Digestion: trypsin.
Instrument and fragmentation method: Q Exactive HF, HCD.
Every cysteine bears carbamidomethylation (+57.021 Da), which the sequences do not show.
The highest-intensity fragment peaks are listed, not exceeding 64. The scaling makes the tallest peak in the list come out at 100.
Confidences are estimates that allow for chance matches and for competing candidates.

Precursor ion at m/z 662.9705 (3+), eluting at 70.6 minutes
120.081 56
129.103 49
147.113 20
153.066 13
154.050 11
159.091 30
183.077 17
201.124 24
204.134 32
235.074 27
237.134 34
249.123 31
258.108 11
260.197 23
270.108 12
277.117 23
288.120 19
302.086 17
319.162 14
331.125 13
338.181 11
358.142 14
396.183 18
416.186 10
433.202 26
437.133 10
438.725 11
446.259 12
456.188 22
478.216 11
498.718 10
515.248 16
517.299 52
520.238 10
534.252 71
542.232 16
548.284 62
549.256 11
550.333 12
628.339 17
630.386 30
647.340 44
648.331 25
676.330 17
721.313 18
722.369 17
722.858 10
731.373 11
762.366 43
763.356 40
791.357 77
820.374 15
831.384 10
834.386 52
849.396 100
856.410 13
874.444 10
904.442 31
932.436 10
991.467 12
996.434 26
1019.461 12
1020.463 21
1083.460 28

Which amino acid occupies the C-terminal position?
Residue: lysine (K).

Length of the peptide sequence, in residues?
A total of 18 residues.

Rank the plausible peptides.
FEKDGVDISM[+15.9949]SDITNDGK - secure, 99%

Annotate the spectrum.
immonium F 120.081 | y1-H2O 129.103 | y1 147.113 | internal IS 201.124 | y2 204.134 | internal SM[+15.9949] 235.074 | a2 249.123 | b2 277.117 | y3 319.162 | internal TND 331.125 | b7++ 396.183 | y4 433.202 | internal SM[+15.9949]SD 437.133 | y9++ 498.718 | b4 520.238 | y5 534.252 | y10++ 542.232 | y6 647.340 | a6 648.331 | b6 676.330 | y7 762.366 | b7 791.357 | y8-H2O 831.384 | y8 849.396 | b8 904.442 | y9-CH4SO 932.436 | b9 991.467 | y9 996.434 | y10-CH4SO 1019.461 | y10 1083.460
Probable co-eluting peptide: VHTVLISTQHDETVTNDEIAADLK, charge 4, m/z 663.09; its peaks: b2 237.134 | y2 260.197 | b3 338.181 | y4 446.259 | y5 517.299 | b5 550.333 | y6 630.386